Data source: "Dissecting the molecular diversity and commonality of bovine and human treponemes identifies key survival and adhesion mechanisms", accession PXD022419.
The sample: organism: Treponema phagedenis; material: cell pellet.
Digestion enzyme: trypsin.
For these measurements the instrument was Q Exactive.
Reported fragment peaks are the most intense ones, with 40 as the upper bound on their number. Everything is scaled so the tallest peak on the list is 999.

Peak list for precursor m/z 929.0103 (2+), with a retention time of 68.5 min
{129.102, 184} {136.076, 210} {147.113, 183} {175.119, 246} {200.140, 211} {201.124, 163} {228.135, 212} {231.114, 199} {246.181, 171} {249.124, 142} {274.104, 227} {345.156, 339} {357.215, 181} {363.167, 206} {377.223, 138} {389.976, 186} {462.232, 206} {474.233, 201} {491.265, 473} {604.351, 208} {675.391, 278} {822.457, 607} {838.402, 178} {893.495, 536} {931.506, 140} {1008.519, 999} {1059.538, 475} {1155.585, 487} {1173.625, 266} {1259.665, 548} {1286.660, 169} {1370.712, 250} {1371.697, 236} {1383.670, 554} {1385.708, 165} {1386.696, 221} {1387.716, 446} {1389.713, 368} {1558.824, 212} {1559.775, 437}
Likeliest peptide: ISVGIQSLEQQVLSAER (90%)
Molecular formula: C79H137N23O28
Error: +3.1 ppm
Matched intensity: 25%
Bond coverage: 7 of 16
Peaks accounted for: 175.119 = y_1; 462.232 = y_4; 1059.538 = y_9; 1259.665 = y_11; 1387.716 = y_12; 201.124 = b_2; 357.215 = b_4; 1155.585 = y_10-17; 1370.712 = y_12-17
Likely also present: FTNLNNFDAFAINMVK (2+, m/z 929.97): 147.113 = y_1; 246.181 = y_2; 249.124 = b_2; 363.167 = b_3; 377.223 = y_3; 491.265 = y_4; 604.351 = y_5; 675.391 = y_6; 822.457 = y_7; 893.495 = y_8; 1008.519 = y_9; 1383.670 = y_12